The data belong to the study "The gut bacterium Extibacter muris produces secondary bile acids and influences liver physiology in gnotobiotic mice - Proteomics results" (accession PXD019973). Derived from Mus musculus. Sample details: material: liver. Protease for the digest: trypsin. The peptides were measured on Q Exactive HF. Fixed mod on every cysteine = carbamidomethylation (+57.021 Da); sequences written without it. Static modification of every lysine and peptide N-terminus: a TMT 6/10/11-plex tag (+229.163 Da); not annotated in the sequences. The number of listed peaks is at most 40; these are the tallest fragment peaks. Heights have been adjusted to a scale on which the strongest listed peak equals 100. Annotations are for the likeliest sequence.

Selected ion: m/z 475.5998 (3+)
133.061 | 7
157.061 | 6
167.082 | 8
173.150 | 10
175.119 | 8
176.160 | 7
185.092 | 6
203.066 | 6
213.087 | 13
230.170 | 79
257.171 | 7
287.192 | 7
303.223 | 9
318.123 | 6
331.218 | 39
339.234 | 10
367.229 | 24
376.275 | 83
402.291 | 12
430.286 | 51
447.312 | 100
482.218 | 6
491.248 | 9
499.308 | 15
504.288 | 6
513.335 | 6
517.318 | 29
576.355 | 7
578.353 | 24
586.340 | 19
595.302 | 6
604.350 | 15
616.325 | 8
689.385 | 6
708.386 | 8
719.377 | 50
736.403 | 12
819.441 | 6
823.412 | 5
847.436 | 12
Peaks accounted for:
203.07	internal-SD
230.17	intact tag
303.22	a(1)
331.22	b(1)
376.28	y(1)
402.29	a(2)
430.29	b(2)
447.31	y(2)
499.31	b(3)-H2O
517.32	b(3)
576.36	a(4)
578.35	y(3)
586.34	b(4)-H2O
604.35	b(4)
689.39	y(4)-NH3
719.38	b(5)
819.44	a(6)
847.44	b(6)
Call: TVSSDQMAK
Confidence in the match: 99%
Alternatives: none in contention
PTMs: only the fixed ones
Molecular formula: C54[13C]8H107N13[15N]2O20S
Theoretical neutral mass: 1423.7747 Da
Precursor mass error: +2.0 ppm
Explained intensity: 75%
Bonds covered: 8 of 8
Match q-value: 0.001
Organism: Mus musculus
Peptide ends: one end was not made by the enzyme